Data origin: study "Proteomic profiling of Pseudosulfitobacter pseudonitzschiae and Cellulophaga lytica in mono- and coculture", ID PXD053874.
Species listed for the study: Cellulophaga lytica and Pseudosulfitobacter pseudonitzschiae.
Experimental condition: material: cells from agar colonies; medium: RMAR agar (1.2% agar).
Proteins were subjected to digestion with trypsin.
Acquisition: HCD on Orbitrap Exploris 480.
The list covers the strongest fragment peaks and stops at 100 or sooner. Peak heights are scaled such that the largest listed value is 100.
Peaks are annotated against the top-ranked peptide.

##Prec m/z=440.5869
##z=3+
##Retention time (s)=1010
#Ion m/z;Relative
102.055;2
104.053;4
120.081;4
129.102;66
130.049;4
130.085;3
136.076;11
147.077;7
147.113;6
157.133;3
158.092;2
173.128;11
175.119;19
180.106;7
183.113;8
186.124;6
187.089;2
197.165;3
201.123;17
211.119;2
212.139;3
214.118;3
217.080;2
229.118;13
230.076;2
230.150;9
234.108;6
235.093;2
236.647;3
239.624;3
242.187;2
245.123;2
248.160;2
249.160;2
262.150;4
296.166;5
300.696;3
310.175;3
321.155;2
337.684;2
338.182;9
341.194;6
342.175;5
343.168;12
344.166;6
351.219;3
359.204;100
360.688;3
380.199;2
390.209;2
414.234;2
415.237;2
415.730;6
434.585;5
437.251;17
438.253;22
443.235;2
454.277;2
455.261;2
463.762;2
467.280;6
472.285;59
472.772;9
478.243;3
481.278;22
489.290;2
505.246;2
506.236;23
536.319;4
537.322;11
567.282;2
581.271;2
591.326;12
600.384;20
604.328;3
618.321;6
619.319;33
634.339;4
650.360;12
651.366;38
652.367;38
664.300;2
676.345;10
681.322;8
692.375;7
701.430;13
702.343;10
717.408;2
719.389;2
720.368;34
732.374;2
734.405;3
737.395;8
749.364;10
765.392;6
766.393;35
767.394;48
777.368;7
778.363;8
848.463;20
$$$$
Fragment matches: y1 175.119, y2 262.150, y3 359.204, y3²⁺ 180.106, y4 472.285, y4²⁺ 236.647, y5 600.384, y5²⁺ 300.696, y6 701.430, y6²⁺ 351.219, y8²⁺ 489.290, b4 506.236, b5 619.319, b6 720.368, b6²⁺ 360.688, b7 848.463, b8²⁺ 481.278, y1-NH3 158.092, y2-NH3 245.123, y3-H2O 341.194, y3-NH3 342.175, y4-H2O 454.277, y4-NH3 455.261, b2-NH3 211.119, b7-H2O²⁺ 415.730, a4 478.243, a5 591.326, a6 692.375, precursor-H2O³⁺ 434.585, internal TK-H2O 212.139, internal TK 230.150, internal KL 242.187, imm Y 136.076
ID: ARDYLTKLPSR
Confidence in the match: 99%
Other candidates: none
Modifications: none
Calculated mass: 1318.7357 Da
Error: +2.4 ppm
Share of listed intensity explained: 44%
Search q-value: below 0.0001
Looks chimeric with: LDNVVYR, charge 2, m/z 439.74; its peaks: b2 229.118, y2 338.182, y3 437.251, y4 536.319, y5 650.360, y6 765.392